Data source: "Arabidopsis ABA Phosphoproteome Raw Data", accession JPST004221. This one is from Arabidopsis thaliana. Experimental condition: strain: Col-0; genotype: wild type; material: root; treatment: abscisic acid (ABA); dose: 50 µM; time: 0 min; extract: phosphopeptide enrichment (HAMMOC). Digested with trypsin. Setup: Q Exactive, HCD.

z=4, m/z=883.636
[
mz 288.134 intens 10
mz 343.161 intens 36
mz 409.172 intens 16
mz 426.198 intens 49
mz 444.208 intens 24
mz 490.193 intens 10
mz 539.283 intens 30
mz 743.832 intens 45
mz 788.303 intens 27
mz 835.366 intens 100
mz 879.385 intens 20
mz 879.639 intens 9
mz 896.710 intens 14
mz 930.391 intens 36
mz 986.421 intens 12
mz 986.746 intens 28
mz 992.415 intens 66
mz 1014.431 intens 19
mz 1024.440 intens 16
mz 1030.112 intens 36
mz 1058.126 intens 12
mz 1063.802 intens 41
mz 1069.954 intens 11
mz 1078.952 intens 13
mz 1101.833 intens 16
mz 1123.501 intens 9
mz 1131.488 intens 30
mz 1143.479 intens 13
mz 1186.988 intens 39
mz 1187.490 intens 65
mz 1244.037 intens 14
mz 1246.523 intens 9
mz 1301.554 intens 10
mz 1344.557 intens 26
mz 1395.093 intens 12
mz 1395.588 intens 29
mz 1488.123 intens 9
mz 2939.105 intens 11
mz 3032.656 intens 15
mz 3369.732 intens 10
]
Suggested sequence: DNLTLWTSDISEEGGDDAHKTN[Deamidated]GSAKPGAGGDDAE [85%]; alternatively other [15%]
PTMs: deamidation on N22
Elemental formula: C144H219N41O63
Calculated mass: 3530.5193 Da
Bond coverage: 12 of 34
Precursor neutral mass: 3530.515 Da
Order taken from the database: D1-L3, S8-I10, G14-T21, G23-K26, P27-E35
Assignments: 288.13 internal WT, 343.16 b(3)+, 426.20 b(4)-H2O+, 444.21 b(4)+, 490.19 internal WTSD, 539.28 b(5)-H2O+, 788.30 y(9)+, 879.39 precursor-NH3++++, 879.64 precursor-NH3++++ iso1, 896.71 y(28)+++, 930.39 y(29)+++, 992.42 y(30)+++, 1014.43 y(22)++, 1030.11 y(31)+++, 1063.80 y(32)+++, 1069.95 y(23)-H2O++, 1078.95 y(23)++, 1131.49 y(13)+, 1143.48 y(24)++, 1186.99 y(25)++, 1187.49 y(25)++ iso1, 1246.52 y(14)+, 1344.56 y(28)++, 1395.09 y(29)++, 1395.59 y(29)++ iso1, 1488.12 y(30)++